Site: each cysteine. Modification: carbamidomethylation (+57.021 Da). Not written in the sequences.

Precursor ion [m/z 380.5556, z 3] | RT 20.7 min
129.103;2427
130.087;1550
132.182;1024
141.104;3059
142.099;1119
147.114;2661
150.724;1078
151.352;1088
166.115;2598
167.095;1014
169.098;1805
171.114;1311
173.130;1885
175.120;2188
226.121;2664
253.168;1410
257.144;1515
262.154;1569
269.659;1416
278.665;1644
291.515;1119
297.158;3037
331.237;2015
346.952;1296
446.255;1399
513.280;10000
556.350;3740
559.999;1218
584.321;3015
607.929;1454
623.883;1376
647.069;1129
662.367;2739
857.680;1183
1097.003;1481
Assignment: LRQDAPQALK, 90%
Formula: C49H86N16O15
Precursor mass error: -0.8 ppm
Bond coverage: 4 of 9
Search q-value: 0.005
Source protein: non-specific serine/threonine protein kinase (LOC113493668, A0A7E5VGT0)
Location: 657-666
Organism: Trichoplusia ni
Order taken from the database: L1-D4, P6-Q7, A8-L9
Fragment matches: 129.103 -> y1-H2O | 130.087 -> y1-NH3 | 147.114 -> y1 | 253.168 -> b2-NH3 | 257.144 -> b4++ | 297.158 -> internal APQ | 331.237 -> y3 | 513.280 -> b4 | 556.350 -> y5 | 584.321 -> b5

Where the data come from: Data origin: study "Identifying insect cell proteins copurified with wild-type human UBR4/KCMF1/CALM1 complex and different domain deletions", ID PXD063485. Source organism: Trichoplusia ni. The sample: strain: High Five cells; material: purified recombinant human UBR4/KCMF1/CALM1 complex with copurified insect proteins; extract: HisTrap affinity and size-exclusion purification. Digestion protease: trypsin. Data were collected with HCD fragmentation on Orbitrap Exploris 480.